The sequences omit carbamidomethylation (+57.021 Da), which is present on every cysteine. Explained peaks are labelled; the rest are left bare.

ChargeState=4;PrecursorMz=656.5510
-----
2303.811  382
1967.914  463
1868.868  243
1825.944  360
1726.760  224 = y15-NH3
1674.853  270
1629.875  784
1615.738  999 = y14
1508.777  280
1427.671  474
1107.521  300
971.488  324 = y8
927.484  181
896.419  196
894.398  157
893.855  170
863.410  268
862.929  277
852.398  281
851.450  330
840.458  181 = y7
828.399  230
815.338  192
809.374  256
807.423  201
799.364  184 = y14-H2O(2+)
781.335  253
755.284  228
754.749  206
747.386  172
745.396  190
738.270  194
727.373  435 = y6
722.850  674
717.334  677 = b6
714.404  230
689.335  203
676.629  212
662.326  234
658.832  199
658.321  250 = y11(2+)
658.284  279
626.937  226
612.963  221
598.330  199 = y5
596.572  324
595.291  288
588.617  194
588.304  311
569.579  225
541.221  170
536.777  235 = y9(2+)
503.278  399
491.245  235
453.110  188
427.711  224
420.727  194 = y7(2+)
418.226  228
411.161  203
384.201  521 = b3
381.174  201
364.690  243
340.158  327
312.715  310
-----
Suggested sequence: VFHFGEYQGDQQDTMLESLNHK - 90%
Mods: none; Calculated mass: 2622.1809 Da; Precursor mass error: -2.3 ppm; Protein match: Cilia- and flagella-associated protein 100 (Cfap100, Q80VN0); Protein positions: 465-486; Taxon: Mus musculus

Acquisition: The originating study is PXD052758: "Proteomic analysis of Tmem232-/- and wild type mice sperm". Taxon: Mus musculus. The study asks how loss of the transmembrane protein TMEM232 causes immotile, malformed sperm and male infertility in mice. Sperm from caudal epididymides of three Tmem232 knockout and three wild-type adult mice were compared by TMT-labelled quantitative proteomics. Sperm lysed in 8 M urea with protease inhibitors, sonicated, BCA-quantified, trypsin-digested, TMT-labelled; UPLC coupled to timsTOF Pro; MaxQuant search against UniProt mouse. Experimental condition: material: sperm from caudal epididymis; time: 8 weeks old; multiplexed genotypes: Tmem232 knockout and wild type. Peptides were generated by digestion with trypsin. The experiment used timsTOF Pro as its mass spectrometer. Where isotope peaks gave a fragment's charge, it was converted to its singly charged m/z.